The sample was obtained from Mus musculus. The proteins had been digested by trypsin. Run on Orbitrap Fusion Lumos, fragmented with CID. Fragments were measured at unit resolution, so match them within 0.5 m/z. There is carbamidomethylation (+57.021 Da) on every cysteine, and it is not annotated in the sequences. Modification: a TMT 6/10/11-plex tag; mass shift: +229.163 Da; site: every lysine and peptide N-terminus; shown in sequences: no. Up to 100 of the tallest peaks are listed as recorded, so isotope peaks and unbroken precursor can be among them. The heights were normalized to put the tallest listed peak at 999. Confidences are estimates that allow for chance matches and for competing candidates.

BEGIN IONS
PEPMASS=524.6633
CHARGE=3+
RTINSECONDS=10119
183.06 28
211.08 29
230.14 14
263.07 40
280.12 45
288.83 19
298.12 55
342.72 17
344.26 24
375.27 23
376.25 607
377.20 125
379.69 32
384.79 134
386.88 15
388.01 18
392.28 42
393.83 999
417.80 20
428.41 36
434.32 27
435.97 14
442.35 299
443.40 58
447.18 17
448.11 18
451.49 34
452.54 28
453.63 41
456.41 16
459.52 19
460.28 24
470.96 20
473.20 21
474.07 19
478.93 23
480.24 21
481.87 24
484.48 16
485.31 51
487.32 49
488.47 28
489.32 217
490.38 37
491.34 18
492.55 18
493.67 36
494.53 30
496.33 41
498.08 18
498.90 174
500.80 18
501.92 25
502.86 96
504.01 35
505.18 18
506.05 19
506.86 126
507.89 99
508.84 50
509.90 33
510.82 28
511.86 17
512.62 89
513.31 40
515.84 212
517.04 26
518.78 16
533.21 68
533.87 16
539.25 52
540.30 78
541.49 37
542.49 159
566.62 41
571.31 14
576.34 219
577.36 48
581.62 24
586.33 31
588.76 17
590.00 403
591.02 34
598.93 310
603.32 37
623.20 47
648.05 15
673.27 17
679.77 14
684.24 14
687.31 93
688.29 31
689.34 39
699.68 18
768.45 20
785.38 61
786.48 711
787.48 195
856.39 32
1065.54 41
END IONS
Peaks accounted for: 376.25 (y1), 489.32 (y2), 576.34 (y3), 689.34 (y4), 786.48 (y5), 687.31 (b4), 442.35 (b6(2+)), 498.90 (b7(2+)), 542.49 (b8(2+)), 598.93 (b9(2+)), 1065.54 (b8-18), 590.00 (b9-18(2+)), 384.79 (b5-18(2+) or y5-18(2+)), 393.83 (y5(2+) or b5(2+)), 377.20 (y1 isotope), 490.38 (y2 isotope), 577.36 (y3 isotope), 688.29 (b4 isotope), 787.48 (y5 isotope)
Best hit: TQIDVPLSLK, probability 99%
Modified residues: only the fixed ones; Molecular formula: C66[13C]8H128N14[15N]2O20; Precursor mass error: -1.2 ppm; Intensity explained: 63%; Bond coverage: 6 of 9; Neutral mass: 1570.968 Da; Residues the ladder does not order: T1-D4